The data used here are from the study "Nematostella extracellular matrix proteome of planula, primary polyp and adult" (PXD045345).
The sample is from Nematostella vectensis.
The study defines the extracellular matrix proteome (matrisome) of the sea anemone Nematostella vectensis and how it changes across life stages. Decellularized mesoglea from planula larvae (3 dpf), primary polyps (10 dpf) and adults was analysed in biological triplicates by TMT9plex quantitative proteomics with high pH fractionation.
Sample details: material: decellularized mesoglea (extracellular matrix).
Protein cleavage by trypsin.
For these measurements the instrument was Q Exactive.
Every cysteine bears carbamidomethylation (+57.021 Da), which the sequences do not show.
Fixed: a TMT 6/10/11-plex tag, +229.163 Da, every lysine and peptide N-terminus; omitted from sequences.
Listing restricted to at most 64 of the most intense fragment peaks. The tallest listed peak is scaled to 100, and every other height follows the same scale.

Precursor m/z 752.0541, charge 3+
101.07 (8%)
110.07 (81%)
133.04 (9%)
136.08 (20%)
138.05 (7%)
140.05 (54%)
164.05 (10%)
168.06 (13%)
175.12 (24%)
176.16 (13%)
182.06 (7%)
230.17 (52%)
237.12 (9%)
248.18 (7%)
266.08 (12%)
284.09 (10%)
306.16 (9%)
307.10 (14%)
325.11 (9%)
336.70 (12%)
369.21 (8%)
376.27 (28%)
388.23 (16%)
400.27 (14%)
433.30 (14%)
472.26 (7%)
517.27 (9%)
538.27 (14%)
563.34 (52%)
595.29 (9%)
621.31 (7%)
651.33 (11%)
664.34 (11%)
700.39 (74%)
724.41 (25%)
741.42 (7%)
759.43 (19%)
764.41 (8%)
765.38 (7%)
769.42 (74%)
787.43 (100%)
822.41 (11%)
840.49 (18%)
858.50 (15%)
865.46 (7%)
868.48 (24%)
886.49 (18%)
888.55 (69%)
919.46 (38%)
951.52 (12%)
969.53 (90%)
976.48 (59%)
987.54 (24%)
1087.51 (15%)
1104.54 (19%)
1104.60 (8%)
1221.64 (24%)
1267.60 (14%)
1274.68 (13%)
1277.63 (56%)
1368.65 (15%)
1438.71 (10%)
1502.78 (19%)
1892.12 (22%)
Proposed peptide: GLYHSVTYQGPGTFEAAAR (99%)
Modifications: only the fixed ones | Precursor error: +1.0 ppm | Share of listed intensity explained: 60% | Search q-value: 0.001 | Source protein: Fe2OG dioxygenase domain-containing protein (NEMVEDRAFT_v1g234891, A7S477) | Residues: 351-369 | Organism: Nematostella vectensis | Residues whose order the peaks leave open: G1-L2
Peak identities: 101.07 imm Q; 110.07 imm H; 136.08 imm Y; 175.12 y1; 230.17 cleaved tag; 388.23 y4; 400.27 b2; 517.27 y5; 563.34 b3; 664.34 y6; 700.39 b4; 759.43 a5; 765.38 y7; 769.42 b5-H2O; 787.43 b5; 822.41 y8; 858.50 a6; 868.48 b6-H2O; 886.49 b6; 919.46 y9; 969.53 b7-H2O; 976.48 y10; 987.54 b7; 1087.51 y11-NH3; 1104.54 y11; 1267.60 y12; 1368.65 y13